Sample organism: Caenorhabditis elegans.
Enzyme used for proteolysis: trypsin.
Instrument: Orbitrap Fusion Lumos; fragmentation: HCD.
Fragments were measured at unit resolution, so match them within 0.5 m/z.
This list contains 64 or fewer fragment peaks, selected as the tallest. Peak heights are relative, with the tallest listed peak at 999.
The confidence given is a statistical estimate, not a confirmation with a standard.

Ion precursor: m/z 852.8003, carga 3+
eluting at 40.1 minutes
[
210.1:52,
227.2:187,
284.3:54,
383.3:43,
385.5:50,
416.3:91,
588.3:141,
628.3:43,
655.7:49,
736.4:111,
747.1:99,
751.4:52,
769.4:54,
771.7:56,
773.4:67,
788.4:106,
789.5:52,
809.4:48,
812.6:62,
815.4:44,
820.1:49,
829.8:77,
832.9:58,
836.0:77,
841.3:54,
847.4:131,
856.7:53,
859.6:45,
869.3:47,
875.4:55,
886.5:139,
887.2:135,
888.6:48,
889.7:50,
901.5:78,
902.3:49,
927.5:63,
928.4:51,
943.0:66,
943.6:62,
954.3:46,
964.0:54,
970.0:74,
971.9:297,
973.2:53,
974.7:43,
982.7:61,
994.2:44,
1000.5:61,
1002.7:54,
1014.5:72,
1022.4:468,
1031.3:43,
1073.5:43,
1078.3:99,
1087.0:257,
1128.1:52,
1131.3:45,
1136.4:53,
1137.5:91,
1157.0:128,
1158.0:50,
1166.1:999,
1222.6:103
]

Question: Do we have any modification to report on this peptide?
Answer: None to report.

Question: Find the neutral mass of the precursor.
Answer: 2555.379 Da, where the mass equals 3 times (m/z − 1.00728).

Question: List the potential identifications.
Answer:
  ILGTETGINLEETGKVLSIGDGIAR (prob. 99%)

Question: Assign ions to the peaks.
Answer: 227.2 is b2, 284.3 is b3, 416.3 is y4, 588.3 is y6, 788.4 is y8, 789.5 is y8 M+1, 886.5 is y17++, 901.5 is y9, 902.3 is y9 M+1, 943.0 is y18++, 971.9 is y19++, 1000.5 is y10, 1022.4 is y20++, 1087.0 is y21++, 1137.5 is y22++, 1157.0 is y23-NH3++ or y23-H2O++, 1222.6 is y24++

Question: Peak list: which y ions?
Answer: y4, y6, y8, y9, y10, y17, y18, y19, y20, y21, y22 and y24.

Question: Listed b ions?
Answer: b2 and b3.

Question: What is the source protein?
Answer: ATP synthase subunit alpha, mitochondrial (atp-1, Q9XXK1), residues 44 to 68.

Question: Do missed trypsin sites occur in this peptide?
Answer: Yes, 1: after K15.